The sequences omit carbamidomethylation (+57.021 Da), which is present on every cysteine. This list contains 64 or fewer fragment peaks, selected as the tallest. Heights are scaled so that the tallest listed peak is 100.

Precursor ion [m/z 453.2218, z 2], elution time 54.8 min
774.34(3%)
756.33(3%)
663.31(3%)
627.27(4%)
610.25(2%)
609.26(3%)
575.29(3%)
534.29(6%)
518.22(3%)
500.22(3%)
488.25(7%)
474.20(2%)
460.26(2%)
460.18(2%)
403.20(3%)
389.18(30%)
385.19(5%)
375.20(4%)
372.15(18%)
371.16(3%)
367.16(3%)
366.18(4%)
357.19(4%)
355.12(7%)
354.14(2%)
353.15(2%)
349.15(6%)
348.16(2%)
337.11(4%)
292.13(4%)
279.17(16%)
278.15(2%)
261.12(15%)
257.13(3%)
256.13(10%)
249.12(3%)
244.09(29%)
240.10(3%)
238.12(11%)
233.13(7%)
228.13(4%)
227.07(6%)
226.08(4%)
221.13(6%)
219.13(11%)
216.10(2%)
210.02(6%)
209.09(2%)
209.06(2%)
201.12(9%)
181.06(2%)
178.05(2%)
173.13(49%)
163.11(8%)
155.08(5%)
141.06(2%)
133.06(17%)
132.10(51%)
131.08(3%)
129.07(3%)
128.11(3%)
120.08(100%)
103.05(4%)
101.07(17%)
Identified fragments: 101.07 [imm(Q)], 120.08 [imm(F)], 132.10 [y1], 155.08 [int(PG)], 216.10 [a2], 221.13 [int(TF-28)], 226.08 [b2-18], 227.07 [b2-17], 238.12 [int(PGT-18)], 244.09 [b2], 249.12 [int(TF)], 256.13 [int(PGT)], 257.13 [int(QQ)], 279.17 [y2], 354.14 [b3-18], 355.12 [b3-17], 372.15 [b3], 403.20 [int(PGTF)], 534.29 [y5], 609.26 [b6-18], 627.27 [b6], 756.33 [b7-18], 774.34 [b7]
Match: DQQPGTFL
Confidence: 90%
Elemental formula: C40H60N10O14 | Precursor mass error: +0.0 ppm | Intensity explained: 55% | Protein: Signal transducer and activator of transcription 1-alpha/beta (STAT1, P42224) | Species: Homo sapiens | Measured neutral mass: 904.429 Da | Cleavage: one end was not made by the enzyme | Order taken from the database: D1-Q2, P4-T6

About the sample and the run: Proteins were subjected to digestion with trypsin. Fragmentation by HCD; spectra measured on Q Exactive.